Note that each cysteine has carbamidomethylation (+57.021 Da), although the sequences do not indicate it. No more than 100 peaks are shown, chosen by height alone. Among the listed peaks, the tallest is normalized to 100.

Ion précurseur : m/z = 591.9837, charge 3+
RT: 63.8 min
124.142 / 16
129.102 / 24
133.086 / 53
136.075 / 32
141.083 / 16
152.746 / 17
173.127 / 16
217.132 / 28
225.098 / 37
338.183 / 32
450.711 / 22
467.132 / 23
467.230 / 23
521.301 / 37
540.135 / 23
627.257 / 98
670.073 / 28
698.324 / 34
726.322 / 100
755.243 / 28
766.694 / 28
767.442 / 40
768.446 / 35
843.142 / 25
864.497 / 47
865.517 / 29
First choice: SHIECVIAPFVLNFK
How sure: high
Calculated monoisotopic mass: 1772.9284 Da
Precursor mass error: +0.5 ppm
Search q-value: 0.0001
Protein match: Transcription-repair-coupling factor (mfd, A0AAE7DUI3)
Species: Helicobacter pylori
Order not fixed by the main ion series: S1-H2, I7-A8, F10-V11, L12-K15
Peak assignments: 726.322 is b6, 627.257 is b5, 864.497 is y7, 767.442 is y6, 225.098 is b2, 521.301 is y4, 768.446 is y6+i, 698.324 is a6, 338.183 is b3, 129.102 is y1-H2O, 467.230 is b4

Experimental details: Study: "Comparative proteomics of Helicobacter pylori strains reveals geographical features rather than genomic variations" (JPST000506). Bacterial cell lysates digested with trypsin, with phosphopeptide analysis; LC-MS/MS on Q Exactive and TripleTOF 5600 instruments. Protein cleavage by trypsin.